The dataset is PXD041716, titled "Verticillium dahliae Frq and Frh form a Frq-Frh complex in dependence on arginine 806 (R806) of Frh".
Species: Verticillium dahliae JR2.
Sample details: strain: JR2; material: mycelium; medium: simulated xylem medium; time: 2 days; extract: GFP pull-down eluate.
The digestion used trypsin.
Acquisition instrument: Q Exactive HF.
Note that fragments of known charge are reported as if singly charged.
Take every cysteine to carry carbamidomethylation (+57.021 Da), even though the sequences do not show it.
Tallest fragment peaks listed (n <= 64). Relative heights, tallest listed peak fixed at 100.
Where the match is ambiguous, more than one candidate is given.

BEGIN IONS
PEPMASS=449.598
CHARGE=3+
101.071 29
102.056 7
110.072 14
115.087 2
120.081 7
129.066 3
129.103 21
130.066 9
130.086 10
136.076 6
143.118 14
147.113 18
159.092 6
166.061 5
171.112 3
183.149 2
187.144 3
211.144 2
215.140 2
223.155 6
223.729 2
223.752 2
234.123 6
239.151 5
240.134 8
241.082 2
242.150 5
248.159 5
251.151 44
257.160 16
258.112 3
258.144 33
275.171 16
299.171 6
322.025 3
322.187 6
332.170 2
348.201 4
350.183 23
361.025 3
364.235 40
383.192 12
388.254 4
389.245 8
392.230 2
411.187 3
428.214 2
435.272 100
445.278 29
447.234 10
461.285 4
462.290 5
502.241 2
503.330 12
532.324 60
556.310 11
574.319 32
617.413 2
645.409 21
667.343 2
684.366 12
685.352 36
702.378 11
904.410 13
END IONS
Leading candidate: LHLAPLQEGIQK
Conf.: confident
Theoretical neutral mass: 1345.7718 Da; Intensity explained: 77%; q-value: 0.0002; Stretches of unproven order: L1-H2
Assigned peaks:
- b4, 435.272
- b5, 532.324
- b2, 251.151
- b3, 364.235
- y6-NH3, 685.352
- y2-NH3, 258.144
- y5, 574.319
- y4, 445.278
- imm. Q, 101.071
- b6, 645.409
- y1-H2O, 129.103
- y1, 147.113
- y2, 275.171
- y2-H2O, 257.160
- internal GI-CO, 143.118
- imm. H, 110.072
- y6-H2O, 684.366
- y6, 702.378
- y5-H2O, 556.310
- y1-NH3, 130.086
- imm. E, 102.056
- internal GIQ, 299.171
- internal HLA, 322.187
- a2, 223.155
- internal LQ, 242.150
- y3, 388.254
- internal GI, 171.112
- internal PL, 211.144
- internal LQEG, 428.214
- internal PL-CO, 183.149
- a6, 617.413